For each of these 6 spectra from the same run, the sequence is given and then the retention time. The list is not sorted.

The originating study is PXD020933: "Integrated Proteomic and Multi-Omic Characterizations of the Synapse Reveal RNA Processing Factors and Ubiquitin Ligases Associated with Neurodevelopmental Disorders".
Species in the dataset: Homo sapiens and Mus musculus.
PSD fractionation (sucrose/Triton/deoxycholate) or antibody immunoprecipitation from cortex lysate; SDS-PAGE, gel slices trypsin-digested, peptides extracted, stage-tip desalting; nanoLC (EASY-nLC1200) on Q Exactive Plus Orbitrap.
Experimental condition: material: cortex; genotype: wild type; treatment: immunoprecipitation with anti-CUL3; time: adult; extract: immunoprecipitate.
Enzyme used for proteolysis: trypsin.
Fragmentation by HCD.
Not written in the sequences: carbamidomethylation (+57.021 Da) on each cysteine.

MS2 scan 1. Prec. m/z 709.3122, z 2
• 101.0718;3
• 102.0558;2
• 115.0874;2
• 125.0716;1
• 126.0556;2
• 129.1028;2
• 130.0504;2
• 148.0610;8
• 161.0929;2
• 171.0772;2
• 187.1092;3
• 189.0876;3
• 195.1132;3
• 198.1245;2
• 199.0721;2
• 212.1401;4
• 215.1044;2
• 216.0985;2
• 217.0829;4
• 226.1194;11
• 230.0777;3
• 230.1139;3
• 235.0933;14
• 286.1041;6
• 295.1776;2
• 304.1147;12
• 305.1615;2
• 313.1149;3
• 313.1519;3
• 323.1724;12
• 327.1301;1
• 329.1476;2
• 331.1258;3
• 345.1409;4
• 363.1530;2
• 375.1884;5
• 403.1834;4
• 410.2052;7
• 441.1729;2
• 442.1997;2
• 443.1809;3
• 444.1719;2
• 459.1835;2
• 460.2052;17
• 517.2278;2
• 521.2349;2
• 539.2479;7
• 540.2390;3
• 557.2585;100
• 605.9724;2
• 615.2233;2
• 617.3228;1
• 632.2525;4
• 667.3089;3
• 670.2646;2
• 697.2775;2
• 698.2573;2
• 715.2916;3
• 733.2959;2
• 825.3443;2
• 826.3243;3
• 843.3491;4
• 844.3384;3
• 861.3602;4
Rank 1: TSDVNDTQPPQSE 99%
Fragment assignments:
- 148.0610: y1
- 235.0933: y2
- 363.1530: y3
- 460.2052: y4
- 557.2585: y5
- 189.0876: b2
- 304.1147: b3
- 403.1834: b4
- 517.2278: b5
- 632.2525: b6
- 733.2959: b7
- 861.3602: b8
- 130.0504: y1-H2O
- 217.0829: y2-H2O
- 345.1409: y3-H2O
- 443.1809: y4-NH3
- 539.2479: y5-H2O
- 667.3089: y6-H2O
- 171.0772: b2-H2O
- 286.1041: b3-H2O
- 615.2233: b6-NH3
- 715.2916: b7-H2O
- 843.3491: b8-H2O
- 844.3384: b8-NH3
- 161.0929: a2
- 375.1884: a4
- 187.1092: internal DV-CO
- 195.1132: internal PP
- 198.1245: internal QP-CO
- 215.1044: internal DV
- 216.0985: internal QS
- 226.1194: internal QP
- 230.0777: internal ND
- 230.1139: internal TQ
- 313.1149: internal NDT-H2O
- 313.1519: internal PQS
- 323.1724: internal QPP
- 329.1476: internal DVN
- 331.1258: internal NDT
- 410.2052: internal PPQS
- 444.1719: internal DVND
- 459.1835: internal NDTQ
- 101.0718: imm Q
- 102.0558: imm E
tR = 34.5 min

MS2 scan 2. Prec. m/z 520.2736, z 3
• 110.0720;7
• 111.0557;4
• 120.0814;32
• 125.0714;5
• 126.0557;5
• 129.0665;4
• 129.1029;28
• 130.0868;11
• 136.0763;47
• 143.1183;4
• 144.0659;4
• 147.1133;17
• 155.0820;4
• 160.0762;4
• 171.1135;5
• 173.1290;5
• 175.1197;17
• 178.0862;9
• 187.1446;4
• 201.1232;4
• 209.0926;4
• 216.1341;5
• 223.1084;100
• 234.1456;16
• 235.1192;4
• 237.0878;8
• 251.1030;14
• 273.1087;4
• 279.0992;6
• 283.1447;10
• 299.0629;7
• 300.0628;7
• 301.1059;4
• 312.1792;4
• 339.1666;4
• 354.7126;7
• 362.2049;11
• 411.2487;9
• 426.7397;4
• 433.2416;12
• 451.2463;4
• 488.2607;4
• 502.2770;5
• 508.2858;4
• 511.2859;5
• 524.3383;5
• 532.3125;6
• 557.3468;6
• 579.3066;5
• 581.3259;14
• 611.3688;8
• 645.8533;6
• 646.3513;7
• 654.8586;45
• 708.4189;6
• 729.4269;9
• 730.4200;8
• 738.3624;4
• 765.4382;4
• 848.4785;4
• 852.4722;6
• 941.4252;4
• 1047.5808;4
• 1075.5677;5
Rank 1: SYFFRQPTVAGASK 99%
Fragment assignments:
- 147.1133: y1
- 234.1456: y2
- 362.2049: y4
- 433.2416: y5
- 532.3125: y6
- 581.3259: y11^2+
- 654.8586: y12^2+
- 251.1030: b2
- 129.1029: y1-H2O
- 130.0868: y1-NH3
- 216.1341: y2-H2O
- 645.8533: y12-H2O^2+
- 646.3513: y12-NH3^2+
- 223.1084: a2
- 129.0665: internal AG
- 143.1183: internal VA-CO
- 171.1135: internal VA
- 173.1290: internal TV-CO
- 201.1232: internal TV
- 451.2463: internal FFR
- 579.3066: internal FFRQ
- 120.0814: imm F
- 136.0763: imm Y
tR = 51.0 min

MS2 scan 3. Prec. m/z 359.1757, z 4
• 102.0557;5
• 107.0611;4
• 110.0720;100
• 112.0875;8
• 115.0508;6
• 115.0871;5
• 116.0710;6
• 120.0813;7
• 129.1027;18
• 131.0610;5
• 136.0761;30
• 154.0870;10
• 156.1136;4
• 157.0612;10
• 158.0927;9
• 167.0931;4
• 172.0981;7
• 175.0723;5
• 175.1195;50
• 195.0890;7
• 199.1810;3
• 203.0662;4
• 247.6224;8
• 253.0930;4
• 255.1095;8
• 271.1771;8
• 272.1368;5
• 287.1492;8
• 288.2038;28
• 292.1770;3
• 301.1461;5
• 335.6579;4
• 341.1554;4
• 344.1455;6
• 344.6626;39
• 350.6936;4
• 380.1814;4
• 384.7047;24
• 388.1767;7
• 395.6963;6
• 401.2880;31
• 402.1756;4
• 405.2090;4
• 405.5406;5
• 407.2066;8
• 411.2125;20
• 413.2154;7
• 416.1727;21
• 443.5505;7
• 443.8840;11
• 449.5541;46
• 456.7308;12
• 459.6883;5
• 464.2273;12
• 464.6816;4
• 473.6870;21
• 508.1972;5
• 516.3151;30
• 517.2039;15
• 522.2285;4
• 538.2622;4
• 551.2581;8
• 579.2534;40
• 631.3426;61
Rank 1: SDRYSGHDDLIR 99%
Fragment assignments:
- 175.1195: y1
- 288.2038: y2
- 401.2880: y3
- 516.3151: y4
- 631.3426: y5
- 384.7047: y6^2+
- 413.2154: y7^2+
- 456.7308: y8^2+
- 538.2622: y9^2+
- 411.2125: y10^3+
- 449.5541: y11^3+
- 203.0662: b2
- 522.2285: b4
- 402.1756: b7^2+
- 459.6883: b8^2+
- 517.2039: b9^2+
- 158.0927: y1-NH3
- 271.1771: y2-NH3
- 341.1554: b3-H2O
- 508.1972: b9-H2O^2+
- 175.0723: a2
- 167.0931: internal GH-CO
- 195.0890: internal GH
- 253.0930: internal HD
- 272.1368: internal DR
- 344.1455: internal DDL
- 407.2066: internal RYS
- 464.2273: internal RYSG
- 110.0720: imm H
- 112.0875: imm R-NH3
- 136.0761: imm Y
tR = 29.6 min

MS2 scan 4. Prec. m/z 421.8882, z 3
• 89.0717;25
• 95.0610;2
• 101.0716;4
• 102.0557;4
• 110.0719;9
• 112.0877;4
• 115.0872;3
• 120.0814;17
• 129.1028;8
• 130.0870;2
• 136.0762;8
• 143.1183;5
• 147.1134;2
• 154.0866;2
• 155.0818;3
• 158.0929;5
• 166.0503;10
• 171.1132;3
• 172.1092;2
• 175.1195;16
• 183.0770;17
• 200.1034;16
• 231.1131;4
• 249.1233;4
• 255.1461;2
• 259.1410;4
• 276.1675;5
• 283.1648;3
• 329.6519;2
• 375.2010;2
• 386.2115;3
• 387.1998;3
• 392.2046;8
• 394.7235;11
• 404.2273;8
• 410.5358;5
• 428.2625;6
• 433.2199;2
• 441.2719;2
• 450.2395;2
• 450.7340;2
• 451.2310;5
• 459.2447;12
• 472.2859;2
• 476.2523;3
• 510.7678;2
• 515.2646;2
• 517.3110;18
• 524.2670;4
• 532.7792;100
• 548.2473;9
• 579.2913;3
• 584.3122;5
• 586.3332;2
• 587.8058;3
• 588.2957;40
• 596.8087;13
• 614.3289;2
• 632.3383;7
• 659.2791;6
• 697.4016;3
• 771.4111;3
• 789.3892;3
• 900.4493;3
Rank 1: AQFERDLQTR 99%
Fragment assignments:
- 175.1195: y1
- 276.1675: y2
- 404.2273: y3
- 517.3110: y4
- 632.3383: y5
- 394.7235: y6^2+
- 459.2447: y7^2+
- 532.7792: y8^2+
- 596.8087: y9^2+
- 200.1034: b2
- 158.0929: y1-NH3
- 259.1410: y2-NH3
- 386.2115: y3-H2O
- 387.1998: y3-NH3
- 614.3289: y5-H2O
- 771.4111: y6-NH3
- 900.4493: y7-NH3
- 450.2395: y7-H2O^2+
- 450.7340: y7-NH3^2+
- 524.2670: y8-NH3^2+
- 587.8058: y9-H2O^2+
- 588.2957: y9-NH3^2+
- 183.0770: b2-NH3
- 172.1092: a2
- 433.2199: internal FER
- 548.2473: internal FERD
- 101.0716: imm Q
- 102.0557: imm E
- 112.0877: imm R-NH3
- 120.0814: imm F
tR = 31.6 min

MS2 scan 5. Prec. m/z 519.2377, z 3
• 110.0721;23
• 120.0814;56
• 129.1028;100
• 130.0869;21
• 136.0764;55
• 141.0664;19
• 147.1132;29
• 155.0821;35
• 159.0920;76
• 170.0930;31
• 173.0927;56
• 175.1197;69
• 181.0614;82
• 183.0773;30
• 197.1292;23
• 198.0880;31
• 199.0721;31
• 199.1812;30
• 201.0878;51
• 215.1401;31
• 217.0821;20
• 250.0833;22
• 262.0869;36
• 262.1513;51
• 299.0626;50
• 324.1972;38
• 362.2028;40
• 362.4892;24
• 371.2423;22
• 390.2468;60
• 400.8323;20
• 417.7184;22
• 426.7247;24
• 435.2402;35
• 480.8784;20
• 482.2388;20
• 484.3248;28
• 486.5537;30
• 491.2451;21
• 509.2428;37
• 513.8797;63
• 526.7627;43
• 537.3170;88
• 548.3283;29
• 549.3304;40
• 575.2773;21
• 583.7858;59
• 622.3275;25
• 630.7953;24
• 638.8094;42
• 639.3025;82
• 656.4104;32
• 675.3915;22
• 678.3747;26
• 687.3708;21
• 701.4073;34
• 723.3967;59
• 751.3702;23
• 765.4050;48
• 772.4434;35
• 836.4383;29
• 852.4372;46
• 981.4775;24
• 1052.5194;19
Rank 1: NM[Oxidation]QNAEEWFKSR 99%
Fragment assignments:
- 175.1197: y1
- 262.1513: y2
- 390.2468: y3
- 537.3170: y4
- 723.3967: y5
- 362.2028: y5^2+
- 852.4372: y6
- 426.7247: y6^2+
- 981.4775: y7
- 491.2451: y7^2+
- 1052.5194: y8
- 526.7627: y8^2+
- 583.7858: y9^2+
- 262.0869: b2
- 417.7184: y6-H2O^2+
- 482.2388: y7-H2O^2+
- 575.2773: y9-NH3^2+
- 638.8094: y10-H2O^2+
- 639.3025: y10-NH3^2+
- 198.0880: b2-CH4SO
- 120.0814: imm F
- 159.0920: imm W
tR = 45.9 min

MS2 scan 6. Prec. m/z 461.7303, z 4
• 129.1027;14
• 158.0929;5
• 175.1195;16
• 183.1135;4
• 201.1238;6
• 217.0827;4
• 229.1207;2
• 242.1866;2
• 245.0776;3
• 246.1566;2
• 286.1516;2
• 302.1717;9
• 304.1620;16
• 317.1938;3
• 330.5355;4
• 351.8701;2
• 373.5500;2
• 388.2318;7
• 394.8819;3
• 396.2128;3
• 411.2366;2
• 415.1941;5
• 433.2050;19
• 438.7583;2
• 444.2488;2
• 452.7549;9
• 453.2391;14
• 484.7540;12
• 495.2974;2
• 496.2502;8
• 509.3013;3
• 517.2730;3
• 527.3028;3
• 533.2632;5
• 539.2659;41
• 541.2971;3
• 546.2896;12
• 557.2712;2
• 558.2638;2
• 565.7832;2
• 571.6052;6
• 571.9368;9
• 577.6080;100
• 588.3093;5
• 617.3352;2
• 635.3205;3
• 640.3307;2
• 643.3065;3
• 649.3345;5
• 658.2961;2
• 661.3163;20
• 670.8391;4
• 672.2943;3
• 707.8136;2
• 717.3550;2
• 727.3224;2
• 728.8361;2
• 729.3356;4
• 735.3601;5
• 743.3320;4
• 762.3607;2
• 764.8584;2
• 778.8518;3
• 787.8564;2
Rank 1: LDEEARQREEAEAAAR 99%
Fragment assignments:
- 175.1195: y1
- 246.1566: y2
- 317.1938: y3
- 388.2318: y4
- 517.2730: y5
- 588.3093: y6
- 717.3550: y7
- 565.7832: y10^2+
- 453.2391: y12^3+
- 496.2502: y13^3+
- 539.2659: y14^3+
- 577.6080: y15^3+
- 229.1207: b2
- 728.8361: b12^2+
- 557.2712: b15^3+
- 158.0929: y1-NH3
- 635.3205: y11-NH3^2+
- 670.8391: y12-NH3^2+
- 735.3601: y13-NH3^2+
- 201.1238: a2
- 217.0827: internal DE-CO
- 245.0776: internal DE
- 286.1516: internal RE
- 415.1941: internal REE
Likely interfering peptide: LKNKHEAM[Oxidation]ITDLEER (4+, m/z 461.49): b2 242.1866, y2 304.1620, y3 433.2050, y4 546.2896, y5 661.3163, y6 762.3607
tR = 29.1 min